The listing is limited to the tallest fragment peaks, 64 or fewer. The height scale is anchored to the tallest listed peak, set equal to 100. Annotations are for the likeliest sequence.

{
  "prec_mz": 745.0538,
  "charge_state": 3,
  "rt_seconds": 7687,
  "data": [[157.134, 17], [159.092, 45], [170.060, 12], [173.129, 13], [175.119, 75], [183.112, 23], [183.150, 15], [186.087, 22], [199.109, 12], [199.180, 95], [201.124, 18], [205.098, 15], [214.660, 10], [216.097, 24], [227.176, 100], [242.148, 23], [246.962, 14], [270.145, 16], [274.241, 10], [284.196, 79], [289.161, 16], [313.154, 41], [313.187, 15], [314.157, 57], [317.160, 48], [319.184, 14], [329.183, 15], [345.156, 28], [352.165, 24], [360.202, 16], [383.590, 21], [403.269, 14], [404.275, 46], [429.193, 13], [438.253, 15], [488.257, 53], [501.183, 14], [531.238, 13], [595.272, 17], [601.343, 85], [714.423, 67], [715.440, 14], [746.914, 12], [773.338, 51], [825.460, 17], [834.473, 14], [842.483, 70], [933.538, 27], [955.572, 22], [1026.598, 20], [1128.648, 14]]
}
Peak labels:
* 227.176 = int. LL
* 199.180 = int. LL-CO
* 601.343 = y5
* 175.119 = y1
* 842.483 = y7
* 714.423 = y6
* 488.257 = y4
* 773.338 = b5
* 317.160 = a2
* 159.092 = Imm-W
* 345.156 = b2
* 242.148 = int. LQ
* 183.112 = int. VT-H2O
* 955.572 = y8
* 186.087 = int. AN
* 1026.598 = y9
* 201.124 = int. VT
* 825.460 = y7-NH3
* 289.161 = y2
* 360.202 = y3
* 313.187 = int. ALQ
* 531.238 = b3
* 173.129 = int. VT-CO
Sequences that fit: {"(cam)-TWWNQFSVTALQLLQANR": "70%"}
Observed mass: 2232.140 Da

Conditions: The sample was prepared from Homo sapiens. The sample: strain: SW1710; material: cultured cells; genotype: HDAC5 overexpression (lentiviral); health: urothelial carcinoma; medium: DMEM GlutaMAX with 10% fetal calf serum. enzyme=trypsin. These are HCD spectra acquired on Q Exactive.